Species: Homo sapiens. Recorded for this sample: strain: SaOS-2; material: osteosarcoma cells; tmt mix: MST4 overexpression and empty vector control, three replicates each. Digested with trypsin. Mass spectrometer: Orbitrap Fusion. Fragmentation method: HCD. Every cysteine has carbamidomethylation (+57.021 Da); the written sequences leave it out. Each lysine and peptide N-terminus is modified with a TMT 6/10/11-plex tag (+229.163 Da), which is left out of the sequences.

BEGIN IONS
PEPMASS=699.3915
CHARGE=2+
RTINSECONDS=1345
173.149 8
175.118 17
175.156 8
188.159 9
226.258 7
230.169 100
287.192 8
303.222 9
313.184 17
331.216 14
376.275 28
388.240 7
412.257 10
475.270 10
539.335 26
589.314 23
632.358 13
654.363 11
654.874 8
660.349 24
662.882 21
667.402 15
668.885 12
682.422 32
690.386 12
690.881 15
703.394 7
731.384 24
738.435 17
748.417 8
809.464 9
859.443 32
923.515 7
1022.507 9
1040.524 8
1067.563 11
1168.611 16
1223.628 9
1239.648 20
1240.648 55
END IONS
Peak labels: 376.275 = y1 | 539.335 = y2 | 667.402 = y3 | 738.435 = y4 | 809.464 = y5 | 923.515 = y6 | 1067.563 = y8 | 331.216 = b1 | 388.240 = b2 | 475.270 = b3 | 589.314 = b4 | 660.349 = b5 | 731.384 = b6 | 859.443 = b7 | 1022.507 = b8 | 303.222 = a1 | 632.358 = a5 | 703.394 = a6 | 690.386 = precursor-H2O²⁺ | 690.881 = precursor-NH3²⁺ | 230.169 = cleaved tag
Matches:
1) TGSNAAQYK (0.99)
PTMs: only the fixed ones; Formula: C55[13C]8H102N14[15N]2O19; Precursor error: -2.3 ppm; Matched intensity: 59%; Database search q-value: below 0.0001; Residues whose order the peaks leave open: none